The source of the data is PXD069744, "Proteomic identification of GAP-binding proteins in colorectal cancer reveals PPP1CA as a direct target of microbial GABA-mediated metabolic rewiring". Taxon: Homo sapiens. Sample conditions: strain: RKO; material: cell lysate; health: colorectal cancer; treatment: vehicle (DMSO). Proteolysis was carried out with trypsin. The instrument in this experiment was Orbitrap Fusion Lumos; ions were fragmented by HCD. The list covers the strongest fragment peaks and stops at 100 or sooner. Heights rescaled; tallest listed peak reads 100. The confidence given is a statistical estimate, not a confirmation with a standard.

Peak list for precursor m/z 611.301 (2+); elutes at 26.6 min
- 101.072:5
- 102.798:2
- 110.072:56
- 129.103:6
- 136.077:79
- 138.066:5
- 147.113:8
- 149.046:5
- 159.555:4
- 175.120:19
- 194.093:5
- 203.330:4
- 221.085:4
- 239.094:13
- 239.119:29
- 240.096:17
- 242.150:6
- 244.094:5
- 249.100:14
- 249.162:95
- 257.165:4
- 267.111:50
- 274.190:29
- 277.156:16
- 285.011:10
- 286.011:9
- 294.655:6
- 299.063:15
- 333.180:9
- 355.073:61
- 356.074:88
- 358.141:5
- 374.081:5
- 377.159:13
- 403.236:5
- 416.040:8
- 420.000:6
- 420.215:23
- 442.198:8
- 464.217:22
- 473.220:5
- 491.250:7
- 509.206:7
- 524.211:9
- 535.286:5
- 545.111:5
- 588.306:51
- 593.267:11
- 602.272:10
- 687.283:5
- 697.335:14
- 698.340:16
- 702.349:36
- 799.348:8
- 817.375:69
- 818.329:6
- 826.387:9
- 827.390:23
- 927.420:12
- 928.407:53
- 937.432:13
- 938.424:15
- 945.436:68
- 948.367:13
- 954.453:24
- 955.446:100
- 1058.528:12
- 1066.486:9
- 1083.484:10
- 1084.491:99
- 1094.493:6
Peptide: YLQDNPASGEK (90%)
Calculated mass: 1220.5673 Da
Share of listed intensity explained: 36%
Bond coverage: 9 of 10
Taxon: Homo sapiens
Residues whose order the peaks leave open: G9-E10
Fragment ions: Q immonium (101.07), y1-H2O (129.10), Y immonium (136.08), y1 (147.11), a2 (249.16), b2 (277.16), y6²⁺ (294.66), y3 (333.18), int QDN (358.14), y4 (420.22), int PASGE (442.20), y9-H2O²⁺ (464.22), y9²⁺ (473.22), y5 (491.25), y6 (588.31), y7 (702.35), y8 (817.38), y9-H2O (927.42), y9 (945.44), y10 (1058.53)
Probable co-eluting peptide: HEQEYMEVR (2+), giving y1 (175.12), b2 (267.11), y2 (274.19), y3 (403.24), b4 (524.21), b5 (687.28), y5 (697.34), y6 (826.39), y8 (1083.48)